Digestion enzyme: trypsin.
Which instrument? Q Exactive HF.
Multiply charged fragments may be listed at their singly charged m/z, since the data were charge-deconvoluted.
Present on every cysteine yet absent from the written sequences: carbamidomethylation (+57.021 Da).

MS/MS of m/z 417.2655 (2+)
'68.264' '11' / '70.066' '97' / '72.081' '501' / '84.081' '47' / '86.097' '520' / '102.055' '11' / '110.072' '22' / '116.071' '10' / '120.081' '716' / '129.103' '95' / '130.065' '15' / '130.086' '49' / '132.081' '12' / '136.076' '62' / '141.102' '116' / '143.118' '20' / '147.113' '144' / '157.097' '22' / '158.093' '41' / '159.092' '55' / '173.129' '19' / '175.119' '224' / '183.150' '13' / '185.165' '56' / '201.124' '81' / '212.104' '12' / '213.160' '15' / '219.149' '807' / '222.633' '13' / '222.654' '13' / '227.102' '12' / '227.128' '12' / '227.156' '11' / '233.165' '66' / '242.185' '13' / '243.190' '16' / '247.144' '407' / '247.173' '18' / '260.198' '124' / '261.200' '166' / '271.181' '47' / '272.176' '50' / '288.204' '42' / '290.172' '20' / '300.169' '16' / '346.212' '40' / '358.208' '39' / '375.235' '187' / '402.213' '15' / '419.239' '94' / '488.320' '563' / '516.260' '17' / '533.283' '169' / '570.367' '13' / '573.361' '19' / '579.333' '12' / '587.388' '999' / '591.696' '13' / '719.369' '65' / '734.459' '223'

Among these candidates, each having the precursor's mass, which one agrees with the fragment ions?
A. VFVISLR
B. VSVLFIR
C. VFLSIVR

The answer is VFVISLR, option A.

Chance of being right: 0.99
Assigned peaks:
72.081	imm V
86.097	imm L/I
120.081	imm F
158.093	y1-NH3
173.129	int(IS-CO)
175.119	y1
185.165	int(VI-CO)
201.124	int(IS)
213.160	int(VI)
219.149	a2
247.144	b2
288.204	y2
346.212	b3
358.208	y3-NH3
375.235	y3
488.320	y4
570.367	y5-NH3
587.388	y5
734.459	y6